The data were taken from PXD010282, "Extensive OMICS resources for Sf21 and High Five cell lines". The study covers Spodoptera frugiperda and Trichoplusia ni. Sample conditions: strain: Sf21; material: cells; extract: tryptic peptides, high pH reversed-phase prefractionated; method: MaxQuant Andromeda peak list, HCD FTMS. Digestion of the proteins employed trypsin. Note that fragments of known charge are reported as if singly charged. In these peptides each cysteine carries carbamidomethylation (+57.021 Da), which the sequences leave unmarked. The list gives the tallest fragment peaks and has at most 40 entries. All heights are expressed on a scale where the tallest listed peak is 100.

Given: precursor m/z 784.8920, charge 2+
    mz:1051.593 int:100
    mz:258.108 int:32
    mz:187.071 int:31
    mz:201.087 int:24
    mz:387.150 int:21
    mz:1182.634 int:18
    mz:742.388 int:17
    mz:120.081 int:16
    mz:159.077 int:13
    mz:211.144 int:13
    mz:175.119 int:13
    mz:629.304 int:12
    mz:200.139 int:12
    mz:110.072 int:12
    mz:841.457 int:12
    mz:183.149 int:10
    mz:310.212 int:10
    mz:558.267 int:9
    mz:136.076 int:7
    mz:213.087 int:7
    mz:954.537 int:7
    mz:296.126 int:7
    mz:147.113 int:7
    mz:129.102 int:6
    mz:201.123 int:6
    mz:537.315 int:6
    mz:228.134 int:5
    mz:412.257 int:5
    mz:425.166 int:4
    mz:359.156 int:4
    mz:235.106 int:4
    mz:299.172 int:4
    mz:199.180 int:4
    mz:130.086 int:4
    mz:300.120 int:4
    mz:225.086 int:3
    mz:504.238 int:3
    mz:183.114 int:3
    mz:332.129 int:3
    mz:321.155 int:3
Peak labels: 1051.59 y9, 258.11 b3, 187.07 b2, 201.09 internal AE, 387.15 b4, 1182.63 y10, 742.39 y6, 159.08 a2, 211.14 internal PL, 175.12 y1, 629.30 y5, 841.46 y7, 183.15 internal PL-CO, 310.21 internal PLV, 558.27 y4, 136.08 imm Y, 954.54 y8, 359.16 a4, 332.13 internal AEM, 321.16 y2-NH3
Candidate: DAAEMPLVIAGYYR (firm)
Modified residues: none; Chemical formula: C71H109N17O21S; Calculated monoisotopic mass: 1567.7705 Da; Precursor mass error: -0.6 ppm